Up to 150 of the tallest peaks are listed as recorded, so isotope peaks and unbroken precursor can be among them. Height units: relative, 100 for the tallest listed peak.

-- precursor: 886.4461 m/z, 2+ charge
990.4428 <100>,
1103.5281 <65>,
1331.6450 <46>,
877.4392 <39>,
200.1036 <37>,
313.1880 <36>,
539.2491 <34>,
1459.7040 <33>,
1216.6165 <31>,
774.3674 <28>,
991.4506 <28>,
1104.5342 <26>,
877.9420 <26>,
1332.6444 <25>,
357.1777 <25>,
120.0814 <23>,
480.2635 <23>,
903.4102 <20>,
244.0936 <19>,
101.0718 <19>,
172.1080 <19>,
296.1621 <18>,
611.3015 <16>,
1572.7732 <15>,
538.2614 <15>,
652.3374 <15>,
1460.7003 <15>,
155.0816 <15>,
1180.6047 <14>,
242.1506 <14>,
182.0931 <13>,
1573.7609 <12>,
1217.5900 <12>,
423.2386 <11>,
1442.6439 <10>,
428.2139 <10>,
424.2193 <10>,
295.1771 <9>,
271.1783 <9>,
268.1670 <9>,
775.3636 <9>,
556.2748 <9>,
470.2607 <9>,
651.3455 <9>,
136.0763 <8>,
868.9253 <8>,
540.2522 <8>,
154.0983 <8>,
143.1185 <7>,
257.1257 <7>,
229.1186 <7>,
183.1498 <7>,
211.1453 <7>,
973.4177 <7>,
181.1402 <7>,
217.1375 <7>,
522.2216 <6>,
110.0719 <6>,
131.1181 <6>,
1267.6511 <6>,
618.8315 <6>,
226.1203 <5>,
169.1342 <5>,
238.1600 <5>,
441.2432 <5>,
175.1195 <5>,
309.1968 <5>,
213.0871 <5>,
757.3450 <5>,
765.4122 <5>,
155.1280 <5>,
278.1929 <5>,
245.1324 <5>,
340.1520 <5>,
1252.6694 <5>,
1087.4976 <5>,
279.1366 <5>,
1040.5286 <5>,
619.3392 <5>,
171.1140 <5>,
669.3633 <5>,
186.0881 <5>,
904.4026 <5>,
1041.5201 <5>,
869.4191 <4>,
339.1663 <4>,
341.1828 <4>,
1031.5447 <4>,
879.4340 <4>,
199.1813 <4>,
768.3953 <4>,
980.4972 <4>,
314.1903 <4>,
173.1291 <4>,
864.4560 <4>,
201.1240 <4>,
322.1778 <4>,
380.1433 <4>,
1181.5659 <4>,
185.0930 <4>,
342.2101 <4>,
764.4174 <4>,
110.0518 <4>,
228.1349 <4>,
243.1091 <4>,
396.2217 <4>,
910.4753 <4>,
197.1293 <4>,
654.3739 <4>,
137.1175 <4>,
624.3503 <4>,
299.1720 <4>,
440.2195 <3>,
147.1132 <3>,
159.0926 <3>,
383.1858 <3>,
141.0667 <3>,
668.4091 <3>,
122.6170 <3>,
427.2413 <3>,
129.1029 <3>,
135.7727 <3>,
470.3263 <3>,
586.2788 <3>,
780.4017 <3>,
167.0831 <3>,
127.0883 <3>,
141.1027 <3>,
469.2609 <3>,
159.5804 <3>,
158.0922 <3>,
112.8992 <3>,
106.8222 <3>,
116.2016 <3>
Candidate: QALQDLLSEYMGNAGR[Label:13C(6)], 99%
Elemental formula: C68[13C]6H120N22O26S
Calculated monoisotopic mass: 1770.8666 Da
Protein: Catenin alpha-1 (CTNNA1, P35221)
Protein's organism: Homo sapiens
Precursor neutral mass: 1770.878 Da
Order not fixed by the main ion series: Q1-A2
Assignments: 990.4428 is y9+, 1103.5281 is y10+, 1331.6450 is y12+, 877.4392 is prec-H2O++, 200.1036 is b2+, 313.1880 is b3+, 539.2491 is b5-NH3+, 1459.7040 is y13+, 1216.6165 is y11+, 774.3674 is y7+, 991.4506 is y9+ M+1, 1104.5342 is y10+ M+1, 877.9420 is prec-H2O++ M+1, 1332.6444 is y12+ M+1, 357.1777 is int(LQD), 480.2635 is y5+, 903.4102 is y8+, 244.0936 is int(QD), 101.0718 is a1+, 172.1080 is a2+, 296.1621 is b3-NH3+, 611.3015 is y6+, 1572.7732 is y14+, 538.2614 is b5-H2O+, 652.3374 is b6-NH3+, 1460.7003 is y13+ M+1, 242.1506 is int(LQ), 182.0931 is b2-H2O+, 423.2386 is y4+, 1442.6439 is y13-NH3+, 428.2139 is int(ALQD), 424.2193 is b4-NH3+, 295.1771 is b3-H2O+, 775.3636 is y7+ M+1, 556.2748 is b5+, 470.2607 is int(LQDL), 651.3455 is b6-H2O+, 136.0763 is imm Y, 540.2522 is b5-NH3+ M+1, 229.1186 is int(DL), 973.4177 is y9-NH3+, 181.1402 is y1+, 238.1600 is y2+, 441.2432 is b4+, 309.1968 is y3+, 757.3450 is y7-NH3+, 765.4122 is b7-NH3+, 669.3633 is b6+, 186.0881 is int(NA), 980.4972 is b9-H2O+, 314.1903 is b3+ M+1, 173.1291 is int(LS-CO), 201.1240 is int(LS), 380.1433 is int(SEY), 764.4174 is b7-H2O+, 243.1091 is int(GNA), 158.0922 is int(NA-CO)

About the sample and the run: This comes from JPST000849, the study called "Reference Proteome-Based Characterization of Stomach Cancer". Taxonomy: Homo sapiens. Experimental condition: strain: SNU-16; material: cells; health: stomach cancer; fraction: fraction 6. Peptides were produced with trypsin as the protease. The spectra come from Q Exactive, and fragmentation was by HCD.